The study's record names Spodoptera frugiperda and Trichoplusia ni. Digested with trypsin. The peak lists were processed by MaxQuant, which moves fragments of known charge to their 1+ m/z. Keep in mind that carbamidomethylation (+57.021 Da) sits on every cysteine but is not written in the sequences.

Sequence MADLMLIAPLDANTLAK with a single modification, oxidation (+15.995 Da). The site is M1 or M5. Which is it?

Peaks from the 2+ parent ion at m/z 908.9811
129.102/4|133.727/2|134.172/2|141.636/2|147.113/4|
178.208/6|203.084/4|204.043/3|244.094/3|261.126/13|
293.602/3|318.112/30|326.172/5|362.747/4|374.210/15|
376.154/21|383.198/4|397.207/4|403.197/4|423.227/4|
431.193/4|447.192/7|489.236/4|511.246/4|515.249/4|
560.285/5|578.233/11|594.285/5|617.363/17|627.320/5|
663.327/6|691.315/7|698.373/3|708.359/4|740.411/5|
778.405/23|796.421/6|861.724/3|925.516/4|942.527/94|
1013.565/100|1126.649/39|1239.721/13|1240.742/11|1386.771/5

So it is M5: MADLM(ox)LIAPLDANTLAK. Placement on M5 fits b2 at 203.084, b3 at 318.112 and y13 at 1386.771; placement on M1 does not.

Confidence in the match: near certain
Annotation: 147.113 (y1 +K); 617.363 (y6); 942.527 (y9 +PLD); 1013.565 (y10 +A); 1126.649 (y11 +I); 1239.721 (y12 +L); 1386.771 (y13 +M(ox)); 203.084 (b2 +MA); 318.112 (b3 +D); 431.193 (b4 +L); 578.233 (b5 +M(ox)); 691.315 (b6 +L); 129.102 (y1-18); 627.320 (b6-64); 261.126 (LM(ox) internal); 326.172 (PLD internal); 374.210 (LM(ox)L internal); 376.154 (DLM(ox) internal); 397.207 (APLD internal); 447.192 (ADLM(ox) internal); 489.236 (DLM(ox)L internal)